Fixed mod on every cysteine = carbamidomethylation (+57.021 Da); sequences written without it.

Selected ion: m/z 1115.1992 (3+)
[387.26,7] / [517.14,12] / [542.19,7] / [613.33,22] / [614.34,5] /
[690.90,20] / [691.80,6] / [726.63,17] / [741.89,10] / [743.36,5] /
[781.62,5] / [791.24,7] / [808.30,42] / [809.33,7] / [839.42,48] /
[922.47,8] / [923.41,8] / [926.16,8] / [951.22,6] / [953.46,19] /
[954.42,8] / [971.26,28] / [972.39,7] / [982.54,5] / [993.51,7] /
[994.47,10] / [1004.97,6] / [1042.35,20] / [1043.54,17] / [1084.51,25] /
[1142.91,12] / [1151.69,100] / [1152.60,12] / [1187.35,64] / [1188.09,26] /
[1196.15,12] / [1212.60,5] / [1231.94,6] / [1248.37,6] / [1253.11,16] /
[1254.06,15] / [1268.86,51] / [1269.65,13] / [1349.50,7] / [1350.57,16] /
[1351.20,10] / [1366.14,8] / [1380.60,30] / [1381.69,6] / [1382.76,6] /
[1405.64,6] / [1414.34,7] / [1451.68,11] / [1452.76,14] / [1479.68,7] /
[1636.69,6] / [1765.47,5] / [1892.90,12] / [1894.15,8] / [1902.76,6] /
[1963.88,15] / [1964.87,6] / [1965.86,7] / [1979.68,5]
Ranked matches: {"[Acetyl]-SQQMQYYAPQQQLQQAPAQMNPEPDLLR": 0.99}
Precursor error: -0.1 ppm | Explained intensity: 71% | Bonds covered: 14 of 27 | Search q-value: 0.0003 | Species: Trypanosoma cruzi
Peak annotations:
b4	517.14
y5	613.33
y5 iso1	614.34
y12²⁺	690.90
y13²⁺	726.63
b6-NH3	791.24
b6	808.30
b6 iso1	809.33
y7	839.42
y8	953.46
y8 iso1	954.42
b7	971.26
b7 iso1	972.39
b16²⁺	982.54
b8	1042.35
y9	1084.51
y20²⁺	1151.69
y21²⁺	1187.35
b20²⁺	1196.15
y10	1212.60
b21²⁺	1253.11
y22²⁺	1268.86
y23²⁺	1350.57
b23²⁺	1366.14
y12	1380.60
y12 iso1	1381.69
y24²⁺	1414.34
y13	1451.68
y25²⁺	1479.68
b13	1636.69
b15	1892.90
b16	1963.88
b16 iso1	1964.87

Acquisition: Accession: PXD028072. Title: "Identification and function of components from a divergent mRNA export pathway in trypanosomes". The sample was prepared from Trypanosoma cruzi Dm28c. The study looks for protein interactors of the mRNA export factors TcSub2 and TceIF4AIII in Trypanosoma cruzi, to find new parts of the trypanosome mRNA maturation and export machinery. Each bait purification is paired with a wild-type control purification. Recorded for this sample: strain: Dm28c; treatment: pull-down bait TcSub2. The digesting enzyme was trypsin. The spectra were recorded on LTQ Orbitrap XL ETD. The fragment scans are low resolution (about ±0.5 m/z).